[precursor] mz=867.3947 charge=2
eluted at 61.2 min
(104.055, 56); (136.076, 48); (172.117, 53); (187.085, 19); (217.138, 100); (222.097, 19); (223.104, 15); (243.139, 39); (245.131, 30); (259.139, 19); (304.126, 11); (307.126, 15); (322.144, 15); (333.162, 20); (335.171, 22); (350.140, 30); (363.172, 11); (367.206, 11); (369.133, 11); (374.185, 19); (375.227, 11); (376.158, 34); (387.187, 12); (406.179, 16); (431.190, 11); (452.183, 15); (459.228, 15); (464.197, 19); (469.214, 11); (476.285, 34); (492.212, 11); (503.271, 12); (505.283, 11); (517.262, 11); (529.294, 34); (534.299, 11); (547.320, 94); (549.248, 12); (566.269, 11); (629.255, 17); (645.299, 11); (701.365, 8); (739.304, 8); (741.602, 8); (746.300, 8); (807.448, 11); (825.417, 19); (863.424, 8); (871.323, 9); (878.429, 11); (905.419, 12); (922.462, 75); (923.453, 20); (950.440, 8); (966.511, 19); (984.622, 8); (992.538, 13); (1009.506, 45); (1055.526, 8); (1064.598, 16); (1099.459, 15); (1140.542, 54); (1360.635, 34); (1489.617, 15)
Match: MLEGYMSPYDATVTR
Probability: 99%
Precursor error: -3.0 ppm | Share of listed intensity explained: 46% | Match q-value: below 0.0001 | Source protein: Glutamyl-tRNA(Gln) amidotransferase subunit A (gatA, Q8NR17) | Residues: 107-121 | Taxon: Corynebacterium glutamicum | Order taken from the database: M1-L2, Y9-D10, T12-R15
Explained peaks: {"104.055": "imm(M)", "136.076": "imm(Y)", "217.138": "a2", "245.131": "b2", "259.139": "y2-NH3", "387.187": "internal-DATV", "431.190": "b4", "476.285": "y4", "547.320": "y5", "825.417": "y7", "905.419": "y8-NH3", "922.462": "y8", "1009.506": "y9", "1140.542": "y10", "1360.635": "y12"}

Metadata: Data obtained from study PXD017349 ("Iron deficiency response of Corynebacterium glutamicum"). Taxonomy: Corynebacterium glutamicum ATCC 13032. Recorded for this sample: strain: ATCC 13032; genotype: wild type; material: cells; medium: glucose minimal medium; time: late exponential phase; treatment: regular iron; dose: 36 µM iron. Protein cleavage by trypsin. Instrument of acquisition: TripleTOF 6600.